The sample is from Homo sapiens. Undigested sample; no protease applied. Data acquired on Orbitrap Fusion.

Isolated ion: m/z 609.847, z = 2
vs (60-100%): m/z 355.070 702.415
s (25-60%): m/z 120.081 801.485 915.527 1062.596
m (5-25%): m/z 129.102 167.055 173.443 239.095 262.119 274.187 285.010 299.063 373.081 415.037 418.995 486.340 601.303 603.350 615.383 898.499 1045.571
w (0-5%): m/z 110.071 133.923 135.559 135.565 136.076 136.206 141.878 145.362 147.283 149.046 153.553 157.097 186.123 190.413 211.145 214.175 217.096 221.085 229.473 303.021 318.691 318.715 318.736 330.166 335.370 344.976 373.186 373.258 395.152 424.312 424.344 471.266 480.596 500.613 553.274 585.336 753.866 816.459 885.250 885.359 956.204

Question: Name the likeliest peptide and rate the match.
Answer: GVFNVSELVRV (near certain)

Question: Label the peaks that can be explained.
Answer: 702.42 = y6, 801.49 = y7, 915.53 = y8, 120.08 = immonium F, 1062.60 = y9, 129.10 = a2, 262.12 = FN internal, 615.38 = y5, 486.34 = y4, 274.19 = y2, 898.50 = y8-NH3, 1045.57 = y9-NH3, 373.26 = y3, 330.17 = SEL internal, 157.10 = b2

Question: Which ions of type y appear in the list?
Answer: y2, y3, y4, y5, y6, y7, y8 and y9.

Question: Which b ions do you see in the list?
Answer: b2.

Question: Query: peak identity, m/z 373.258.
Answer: The ion y3 accounts for m/z 373.258: the last 3 residues (VRV), charge 1+.

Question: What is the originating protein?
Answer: Nuclear factor 1 B-type (NFIB, O00712), residues 216 to 226.